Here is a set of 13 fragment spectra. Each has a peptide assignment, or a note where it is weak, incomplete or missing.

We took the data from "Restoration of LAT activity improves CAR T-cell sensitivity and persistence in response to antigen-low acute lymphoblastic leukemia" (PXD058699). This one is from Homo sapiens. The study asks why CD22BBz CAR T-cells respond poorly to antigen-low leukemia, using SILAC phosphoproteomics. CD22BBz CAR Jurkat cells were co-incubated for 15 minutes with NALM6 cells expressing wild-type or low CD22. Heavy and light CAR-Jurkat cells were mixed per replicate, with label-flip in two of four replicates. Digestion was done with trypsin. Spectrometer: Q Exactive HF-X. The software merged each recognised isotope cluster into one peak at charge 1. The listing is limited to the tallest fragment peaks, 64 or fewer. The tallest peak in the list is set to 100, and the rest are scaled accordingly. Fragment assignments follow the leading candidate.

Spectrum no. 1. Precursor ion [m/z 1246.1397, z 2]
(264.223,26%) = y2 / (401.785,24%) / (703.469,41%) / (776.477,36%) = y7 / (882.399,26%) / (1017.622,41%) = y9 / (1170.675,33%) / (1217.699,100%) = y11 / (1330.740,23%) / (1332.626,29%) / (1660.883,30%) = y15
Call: LEGDSTDLSDQIAELQAQIAELK[Label:2H(4)]
P(correct): 0.60
Runners-up: none close

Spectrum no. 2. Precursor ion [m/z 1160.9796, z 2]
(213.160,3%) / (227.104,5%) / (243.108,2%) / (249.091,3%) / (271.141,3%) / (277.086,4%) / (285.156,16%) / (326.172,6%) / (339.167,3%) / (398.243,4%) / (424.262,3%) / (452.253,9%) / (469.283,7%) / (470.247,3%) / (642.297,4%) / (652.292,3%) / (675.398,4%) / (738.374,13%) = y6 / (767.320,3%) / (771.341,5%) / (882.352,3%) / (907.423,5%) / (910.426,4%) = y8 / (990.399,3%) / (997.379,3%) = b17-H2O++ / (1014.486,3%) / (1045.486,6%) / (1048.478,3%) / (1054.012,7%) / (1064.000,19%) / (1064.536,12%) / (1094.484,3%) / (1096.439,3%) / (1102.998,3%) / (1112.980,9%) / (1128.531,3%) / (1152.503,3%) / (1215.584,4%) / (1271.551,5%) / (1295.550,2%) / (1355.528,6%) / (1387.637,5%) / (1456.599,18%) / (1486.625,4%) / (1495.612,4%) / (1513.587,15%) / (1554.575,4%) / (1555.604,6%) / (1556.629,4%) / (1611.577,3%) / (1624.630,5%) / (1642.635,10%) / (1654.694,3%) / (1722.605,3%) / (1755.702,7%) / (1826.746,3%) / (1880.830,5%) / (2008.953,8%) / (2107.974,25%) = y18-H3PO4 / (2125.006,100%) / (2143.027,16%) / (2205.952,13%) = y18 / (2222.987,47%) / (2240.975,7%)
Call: DLS[Phospho]GNLWER[Label:13C(6)]SS[Phospho]GDGEELER[Label:13C(6)]
P(correct): 0.20
Runners-up: DLS[Phospho]GNLWER[Label:13C(6)]S[Phospho]SGDGEELER[Label:13C(6)] (prob. 0.15); DLSGNLWER[Label:13C(6)]S[Phospho]S[Phospho]GDGEELER[Label:13C(6)] (prob. 0.10)
The site of the modification is ambiguous.

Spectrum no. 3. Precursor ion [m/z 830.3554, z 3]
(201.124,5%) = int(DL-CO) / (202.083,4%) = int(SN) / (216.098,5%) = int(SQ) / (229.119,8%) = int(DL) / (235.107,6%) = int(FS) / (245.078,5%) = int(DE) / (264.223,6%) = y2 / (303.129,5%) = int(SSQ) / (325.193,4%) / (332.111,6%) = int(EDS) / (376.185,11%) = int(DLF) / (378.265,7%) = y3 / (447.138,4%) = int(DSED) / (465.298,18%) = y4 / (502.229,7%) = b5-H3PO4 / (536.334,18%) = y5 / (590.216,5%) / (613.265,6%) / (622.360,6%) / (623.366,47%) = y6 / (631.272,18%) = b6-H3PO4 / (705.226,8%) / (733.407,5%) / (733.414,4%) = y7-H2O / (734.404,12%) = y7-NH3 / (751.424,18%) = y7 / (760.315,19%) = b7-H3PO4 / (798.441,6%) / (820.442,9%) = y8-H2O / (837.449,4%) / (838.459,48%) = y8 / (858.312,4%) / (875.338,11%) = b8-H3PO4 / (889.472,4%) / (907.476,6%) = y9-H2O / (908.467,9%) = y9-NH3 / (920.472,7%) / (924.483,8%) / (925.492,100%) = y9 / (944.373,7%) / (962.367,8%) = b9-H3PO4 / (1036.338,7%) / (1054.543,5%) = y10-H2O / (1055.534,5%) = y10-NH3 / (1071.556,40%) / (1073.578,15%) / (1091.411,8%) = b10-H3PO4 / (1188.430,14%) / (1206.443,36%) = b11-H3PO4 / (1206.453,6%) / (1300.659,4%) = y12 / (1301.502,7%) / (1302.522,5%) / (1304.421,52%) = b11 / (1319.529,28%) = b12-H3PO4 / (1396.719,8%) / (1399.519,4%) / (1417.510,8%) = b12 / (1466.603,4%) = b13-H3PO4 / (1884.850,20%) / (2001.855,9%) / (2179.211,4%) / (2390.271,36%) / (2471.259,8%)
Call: GLFS[Phospho]DEEDSEDLFSSQSASNLK[Label:2H(4)]
P(correct): 0.98
Runners-up: none close
Matched intensity: 69%
From protein: WASH complex subunit 2C (WASHC2C, Q9Y4E1)

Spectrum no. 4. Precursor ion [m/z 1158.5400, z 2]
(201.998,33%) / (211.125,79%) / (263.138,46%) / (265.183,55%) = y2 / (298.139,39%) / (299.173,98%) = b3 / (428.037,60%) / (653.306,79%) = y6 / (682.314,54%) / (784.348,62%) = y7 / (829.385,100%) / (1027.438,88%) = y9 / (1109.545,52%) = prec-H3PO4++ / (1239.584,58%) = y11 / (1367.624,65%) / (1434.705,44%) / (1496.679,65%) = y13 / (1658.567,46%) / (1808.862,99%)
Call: NAIQLS[Phospho]IEQLVNEMASDDNK[Label:2H(4)]
P(correct): 0.90
Runners-up: none close
Matched intensity: 46%
From protein: A-kinase anchor protein 5 (AKAP5, P24588)

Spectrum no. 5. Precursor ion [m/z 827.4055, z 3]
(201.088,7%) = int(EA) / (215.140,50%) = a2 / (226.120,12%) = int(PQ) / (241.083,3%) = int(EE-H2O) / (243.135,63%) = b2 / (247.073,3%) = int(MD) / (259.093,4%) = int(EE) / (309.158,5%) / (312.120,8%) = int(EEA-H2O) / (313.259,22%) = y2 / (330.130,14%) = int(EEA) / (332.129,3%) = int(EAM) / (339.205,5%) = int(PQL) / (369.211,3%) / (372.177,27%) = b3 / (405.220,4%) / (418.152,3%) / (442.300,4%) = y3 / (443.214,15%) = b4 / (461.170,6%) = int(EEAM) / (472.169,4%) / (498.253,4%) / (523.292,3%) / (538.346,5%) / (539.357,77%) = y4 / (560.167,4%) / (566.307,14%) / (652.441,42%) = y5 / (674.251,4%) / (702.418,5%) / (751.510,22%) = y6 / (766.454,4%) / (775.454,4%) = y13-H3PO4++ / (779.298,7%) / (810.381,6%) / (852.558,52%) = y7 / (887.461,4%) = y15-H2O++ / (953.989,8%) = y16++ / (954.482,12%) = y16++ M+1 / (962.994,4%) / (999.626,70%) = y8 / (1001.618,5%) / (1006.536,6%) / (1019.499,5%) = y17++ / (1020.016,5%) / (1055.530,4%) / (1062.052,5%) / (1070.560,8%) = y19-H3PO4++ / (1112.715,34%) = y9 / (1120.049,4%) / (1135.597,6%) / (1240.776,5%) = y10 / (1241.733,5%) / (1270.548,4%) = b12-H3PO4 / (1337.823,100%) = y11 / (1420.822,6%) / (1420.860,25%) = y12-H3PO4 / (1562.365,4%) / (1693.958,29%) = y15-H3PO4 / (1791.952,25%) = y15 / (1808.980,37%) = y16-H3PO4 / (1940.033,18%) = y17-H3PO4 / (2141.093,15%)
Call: IEEAMDGSET[Phospho]PQLFTVLPEK[Label:2H(4)]R[Label:13C(6)]
P(correct): 0.98
Runners-up: none close
Matched intensity: 85%
From protein: Splicing factor 3B subunit 2 (SF3B2, Q13435)

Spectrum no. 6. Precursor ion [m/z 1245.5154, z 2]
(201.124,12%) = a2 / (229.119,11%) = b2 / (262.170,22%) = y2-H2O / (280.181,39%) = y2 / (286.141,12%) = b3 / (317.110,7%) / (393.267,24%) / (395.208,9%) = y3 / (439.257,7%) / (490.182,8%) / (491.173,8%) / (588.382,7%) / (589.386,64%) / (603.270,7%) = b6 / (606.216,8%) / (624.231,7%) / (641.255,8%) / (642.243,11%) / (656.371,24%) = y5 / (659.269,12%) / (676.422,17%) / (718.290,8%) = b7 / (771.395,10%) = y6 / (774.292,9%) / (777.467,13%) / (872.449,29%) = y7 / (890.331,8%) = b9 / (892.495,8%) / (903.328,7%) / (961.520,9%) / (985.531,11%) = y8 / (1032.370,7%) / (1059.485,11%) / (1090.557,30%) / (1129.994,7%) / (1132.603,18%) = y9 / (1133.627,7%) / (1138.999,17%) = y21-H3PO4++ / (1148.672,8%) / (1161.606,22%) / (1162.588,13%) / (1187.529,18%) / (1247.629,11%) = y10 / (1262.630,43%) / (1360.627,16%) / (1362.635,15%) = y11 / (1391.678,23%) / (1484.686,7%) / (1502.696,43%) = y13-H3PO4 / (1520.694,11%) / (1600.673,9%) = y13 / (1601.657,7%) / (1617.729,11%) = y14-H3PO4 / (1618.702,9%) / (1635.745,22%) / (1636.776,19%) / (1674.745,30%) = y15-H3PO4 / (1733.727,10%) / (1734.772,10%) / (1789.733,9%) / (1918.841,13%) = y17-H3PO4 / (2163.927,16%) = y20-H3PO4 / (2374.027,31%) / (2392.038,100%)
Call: DLGSTEDGDGT[Phospho]DDFLTDK[Label:2H(4)]EDEK[Label:2H(4)]
P(correct): 0.99
Runners-up: none close
Matched intensity: 37%
From protein: Surfeit locus protein 2 (SURF2, Q15527)

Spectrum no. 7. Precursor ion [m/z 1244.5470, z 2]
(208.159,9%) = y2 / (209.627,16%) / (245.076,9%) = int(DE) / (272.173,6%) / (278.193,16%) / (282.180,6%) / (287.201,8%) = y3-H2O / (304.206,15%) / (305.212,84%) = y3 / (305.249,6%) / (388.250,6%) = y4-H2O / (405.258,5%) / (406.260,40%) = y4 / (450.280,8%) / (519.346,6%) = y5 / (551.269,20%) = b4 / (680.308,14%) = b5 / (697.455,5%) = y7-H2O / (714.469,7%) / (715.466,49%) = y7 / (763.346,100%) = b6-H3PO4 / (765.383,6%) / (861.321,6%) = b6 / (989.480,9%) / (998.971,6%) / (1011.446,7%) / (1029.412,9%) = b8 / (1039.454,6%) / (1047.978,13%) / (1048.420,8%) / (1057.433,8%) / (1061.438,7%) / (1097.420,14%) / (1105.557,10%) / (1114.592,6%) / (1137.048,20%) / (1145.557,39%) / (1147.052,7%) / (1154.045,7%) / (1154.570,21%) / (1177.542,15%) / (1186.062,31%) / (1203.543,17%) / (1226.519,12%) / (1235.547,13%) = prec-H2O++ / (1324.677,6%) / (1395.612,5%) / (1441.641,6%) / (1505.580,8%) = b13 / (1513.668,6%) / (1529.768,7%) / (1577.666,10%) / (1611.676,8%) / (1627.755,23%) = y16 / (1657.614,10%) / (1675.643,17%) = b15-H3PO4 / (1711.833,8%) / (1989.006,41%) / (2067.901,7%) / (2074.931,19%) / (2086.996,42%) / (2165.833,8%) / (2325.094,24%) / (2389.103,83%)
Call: SR[Label:13C(6)]WDET[Phospho]PASQM[Oxidation]GGST[Phospho]PVLTPGK[Label:2H(4)]
P(correct): 0.80
Runners-up: SR[Label:13C(6)]WDET[Phospho]PASQM[Oxidation]GGS[Phospho]TPVLTPGK[Label:2H(4)] (prob. 0.10)
The site of the modification is ambiguous.
From protein: Splicing factor 3B subunit 1 (SF3B1, O75533)

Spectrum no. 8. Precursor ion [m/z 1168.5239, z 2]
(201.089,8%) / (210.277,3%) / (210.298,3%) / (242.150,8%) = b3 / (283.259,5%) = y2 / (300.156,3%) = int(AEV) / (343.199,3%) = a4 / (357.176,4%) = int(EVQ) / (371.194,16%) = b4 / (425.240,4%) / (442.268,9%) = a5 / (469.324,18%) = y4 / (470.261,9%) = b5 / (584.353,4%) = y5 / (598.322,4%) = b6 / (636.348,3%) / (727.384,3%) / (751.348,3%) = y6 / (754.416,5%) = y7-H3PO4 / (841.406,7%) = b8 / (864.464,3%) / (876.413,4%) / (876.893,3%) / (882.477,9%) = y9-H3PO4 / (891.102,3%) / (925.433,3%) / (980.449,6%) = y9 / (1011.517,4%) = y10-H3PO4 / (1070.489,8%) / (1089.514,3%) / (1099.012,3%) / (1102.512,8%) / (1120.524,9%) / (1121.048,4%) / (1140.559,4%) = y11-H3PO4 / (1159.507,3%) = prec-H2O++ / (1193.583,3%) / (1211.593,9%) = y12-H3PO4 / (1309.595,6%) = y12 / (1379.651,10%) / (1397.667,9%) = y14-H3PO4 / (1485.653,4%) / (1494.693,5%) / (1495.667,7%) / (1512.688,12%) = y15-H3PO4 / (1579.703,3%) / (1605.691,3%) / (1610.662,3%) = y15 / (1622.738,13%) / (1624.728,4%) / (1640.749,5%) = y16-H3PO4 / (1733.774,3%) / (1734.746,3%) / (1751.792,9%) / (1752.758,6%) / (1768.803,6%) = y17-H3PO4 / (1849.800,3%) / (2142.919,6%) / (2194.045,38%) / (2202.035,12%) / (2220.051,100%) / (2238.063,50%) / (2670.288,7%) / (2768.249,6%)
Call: GLAEVQQDGEAEEGATS[Phospho]DGEK[Label:2H(4)]K[Label:2H(4)]
P(correct): 0.95
Runners-up: none close
Matched intensity: 32%
From protein: A-kinase anchor protein 12 (AKAP12, Q02952)

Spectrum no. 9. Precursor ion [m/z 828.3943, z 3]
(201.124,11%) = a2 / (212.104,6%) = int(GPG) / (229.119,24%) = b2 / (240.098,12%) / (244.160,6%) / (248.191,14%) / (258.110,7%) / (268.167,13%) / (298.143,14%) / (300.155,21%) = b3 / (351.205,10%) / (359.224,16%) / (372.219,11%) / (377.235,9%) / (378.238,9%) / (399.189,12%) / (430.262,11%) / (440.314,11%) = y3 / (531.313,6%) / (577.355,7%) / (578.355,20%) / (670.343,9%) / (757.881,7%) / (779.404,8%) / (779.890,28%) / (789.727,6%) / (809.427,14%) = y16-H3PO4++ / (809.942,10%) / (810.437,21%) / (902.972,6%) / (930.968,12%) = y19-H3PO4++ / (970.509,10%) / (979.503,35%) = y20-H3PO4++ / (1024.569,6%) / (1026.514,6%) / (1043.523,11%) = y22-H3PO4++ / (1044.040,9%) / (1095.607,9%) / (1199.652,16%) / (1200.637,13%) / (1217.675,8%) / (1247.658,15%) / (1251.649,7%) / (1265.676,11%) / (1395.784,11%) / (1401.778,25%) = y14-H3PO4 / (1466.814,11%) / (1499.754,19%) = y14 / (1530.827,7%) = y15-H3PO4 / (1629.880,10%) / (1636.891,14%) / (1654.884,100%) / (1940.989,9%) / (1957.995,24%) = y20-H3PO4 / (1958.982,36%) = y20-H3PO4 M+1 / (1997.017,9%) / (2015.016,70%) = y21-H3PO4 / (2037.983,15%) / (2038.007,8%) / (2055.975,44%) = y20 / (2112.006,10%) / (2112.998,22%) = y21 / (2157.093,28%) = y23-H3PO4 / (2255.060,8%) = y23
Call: VEAAGPGGESEPTGSGGTLAHT[Phospho]PR[Label:13C(6)]R[Label:13C(6)]
P(correct): 0.50
Runners-up: VEAAGPGGESEPTGS[Phospho]GGTLAHTPR[Label:13C(6)]R[Label:13C(6)] (prob. 0.15); VEAAGPGGESEPTGSGGT[Phospho]LAHTPR[Label:13C(6)]R[Label:13C(6)] (prob. 0.10); VEAAGPGGESEPT[Phospho]GSGGTLAHTPR[Label:13C(6)]R[Label:13C(6)] (prob. 0.10)
The site of the modification is ambiguous.
From protein: Histone-lysine N-methyltransferase 2B (KMT2B, Q9UMN6)

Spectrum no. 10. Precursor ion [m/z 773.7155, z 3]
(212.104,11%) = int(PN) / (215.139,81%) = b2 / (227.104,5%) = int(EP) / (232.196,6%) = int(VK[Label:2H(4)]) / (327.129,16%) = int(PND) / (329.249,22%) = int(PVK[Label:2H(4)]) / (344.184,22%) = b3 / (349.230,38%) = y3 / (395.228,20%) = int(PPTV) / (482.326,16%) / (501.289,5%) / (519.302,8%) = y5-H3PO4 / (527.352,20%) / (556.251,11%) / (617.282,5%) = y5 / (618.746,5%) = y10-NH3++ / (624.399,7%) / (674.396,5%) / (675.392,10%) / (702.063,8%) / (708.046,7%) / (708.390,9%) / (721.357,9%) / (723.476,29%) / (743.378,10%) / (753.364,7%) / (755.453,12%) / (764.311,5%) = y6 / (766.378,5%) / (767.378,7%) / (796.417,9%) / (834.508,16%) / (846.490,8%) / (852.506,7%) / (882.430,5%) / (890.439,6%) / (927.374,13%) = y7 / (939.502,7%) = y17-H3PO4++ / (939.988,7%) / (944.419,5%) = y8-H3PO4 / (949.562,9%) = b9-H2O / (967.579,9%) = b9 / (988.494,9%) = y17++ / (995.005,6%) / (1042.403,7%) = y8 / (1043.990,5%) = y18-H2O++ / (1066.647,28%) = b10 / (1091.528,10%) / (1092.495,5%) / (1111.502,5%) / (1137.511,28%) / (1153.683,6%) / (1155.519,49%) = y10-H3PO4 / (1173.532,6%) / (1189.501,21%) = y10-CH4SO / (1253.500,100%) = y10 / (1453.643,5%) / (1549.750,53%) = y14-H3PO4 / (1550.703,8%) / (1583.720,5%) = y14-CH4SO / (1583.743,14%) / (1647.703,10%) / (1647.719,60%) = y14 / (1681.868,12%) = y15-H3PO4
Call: TLEPVK[Label:2H(4)]PPTVPNDYM[Oxidation]TS[Phospho]PAR[Label:13C(6)]
P(correct): 0.85
Runners-up: TLEPVK[Label:2H(4)]PPTVPNDYM[Oxidation]T[Phospho]SPAR[Label:13C(6)] (prob. 0.10)
The site of the modification is ambiguous.
Matched intensity: 65%
From protein: Abl interactor 1 (ABI1, Q8IZP0)

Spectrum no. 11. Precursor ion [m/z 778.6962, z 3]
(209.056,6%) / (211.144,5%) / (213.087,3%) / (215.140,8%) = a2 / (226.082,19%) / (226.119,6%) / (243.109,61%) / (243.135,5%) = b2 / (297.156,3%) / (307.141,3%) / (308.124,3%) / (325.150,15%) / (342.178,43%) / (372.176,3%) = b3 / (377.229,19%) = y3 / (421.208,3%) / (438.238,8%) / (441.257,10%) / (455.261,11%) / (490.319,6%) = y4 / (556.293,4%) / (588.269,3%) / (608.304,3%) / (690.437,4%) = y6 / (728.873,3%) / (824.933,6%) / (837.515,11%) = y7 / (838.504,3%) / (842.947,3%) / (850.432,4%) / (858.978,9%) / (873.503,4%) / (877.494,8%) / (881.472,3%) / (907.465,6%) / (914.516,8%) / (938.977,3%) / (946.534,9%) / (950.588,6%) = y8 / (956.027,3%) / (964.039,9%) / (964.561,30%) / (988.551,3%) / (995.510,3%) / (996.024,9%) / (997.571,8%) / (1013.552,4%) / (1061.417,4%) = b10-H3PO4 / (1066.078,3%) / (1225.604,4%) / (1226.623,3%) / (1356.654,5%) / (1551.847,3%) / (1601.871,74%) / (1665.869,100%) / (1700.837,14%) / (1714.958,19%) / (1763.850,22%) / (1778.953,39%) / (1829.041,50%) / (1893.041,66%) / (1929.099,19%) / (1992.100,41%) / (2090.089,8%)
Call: IEEAM[Oxidation]DGSET[Phospho]PQLFTVLPEK[Label:2H(4)]
P(correct): 0.55
Runners-up: IEEAM[Oxidation]DGS[Phospho]ETPQLFTVLPEK[Label:2H(4)] (prob. 0.10)
The site of the modification is ambiguous.

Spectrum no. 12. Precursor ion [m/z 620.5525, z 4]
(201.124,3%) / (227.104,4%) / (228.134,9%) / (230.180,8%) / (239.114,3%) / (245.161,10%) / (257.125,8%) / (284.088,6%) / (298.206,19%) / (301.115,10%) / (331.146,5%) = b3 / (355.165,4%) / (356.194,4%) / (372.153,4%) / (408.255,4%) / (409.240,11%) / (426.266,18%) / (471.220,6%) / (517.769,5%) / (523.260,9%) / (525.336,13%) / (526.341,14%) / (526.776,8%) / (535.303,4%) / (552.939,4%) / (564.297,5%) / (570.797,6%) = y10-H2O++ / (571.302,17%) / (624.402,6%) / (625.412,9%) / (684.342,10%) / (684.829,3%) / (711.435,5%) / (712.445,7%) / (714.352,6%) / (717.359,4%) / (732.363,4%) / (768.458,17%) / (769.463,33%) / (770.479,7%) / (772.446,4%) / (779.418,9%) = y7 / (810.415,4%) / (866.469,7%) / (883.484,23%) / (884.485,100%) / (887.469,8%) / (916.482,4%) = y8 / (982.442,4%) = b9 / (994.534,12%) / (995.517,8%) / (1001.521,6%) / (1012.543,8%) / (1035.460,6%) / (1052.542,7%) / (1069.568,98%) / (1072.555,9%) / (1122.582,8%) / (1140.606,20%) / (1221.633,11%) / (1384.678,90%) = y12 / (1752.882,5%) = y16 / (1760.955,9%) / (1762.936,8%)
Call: GIC[Carbamidomethyl]PK[Label:2H(4)]S[Phospho]PSAIPEQNHSLNDQAK[Label:2H(4)]
P(correct): 0.45
Runners-up: GIC[Carbamidomethyl]PK[Label:2H(4)]SPS[Phospho]AIPEQNHSLNDQAK[Label:2H(4)] (prob. 0.10)
The site of the modification is ambiguous.

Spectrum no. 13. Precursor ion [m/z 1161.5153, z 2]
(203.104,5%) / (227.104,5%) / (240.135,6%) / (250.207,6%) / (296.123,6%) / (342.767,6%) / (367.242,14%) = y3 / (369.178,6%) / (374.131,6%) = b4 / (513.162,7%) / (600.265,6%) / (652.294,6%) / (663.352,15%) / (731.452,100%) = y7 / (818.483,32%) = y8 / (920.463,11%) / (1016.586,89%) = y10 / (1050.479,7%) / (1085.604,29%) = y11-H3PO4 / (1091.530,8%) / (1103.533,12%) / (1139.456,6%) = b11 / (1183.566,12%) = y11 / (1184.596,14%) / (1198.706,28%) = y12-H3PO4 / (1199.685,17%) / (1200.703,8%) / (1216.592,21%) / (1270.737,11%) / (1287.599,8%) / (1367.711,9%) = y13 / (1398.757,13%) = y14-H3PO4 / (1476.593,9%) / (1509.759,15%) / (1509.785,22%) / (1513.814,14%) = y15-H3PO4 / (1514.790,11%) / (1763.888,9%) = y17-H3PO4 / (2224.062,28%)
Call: GSDNSSYDEALS[Phospho]PTSPGPLSVR[Label:13C(6)]
P(correct): 0.99
Runners-up: none close
Matched intensity: 57%
From protein: Polyhomeotic-like protein 1 (PHC1, P78364)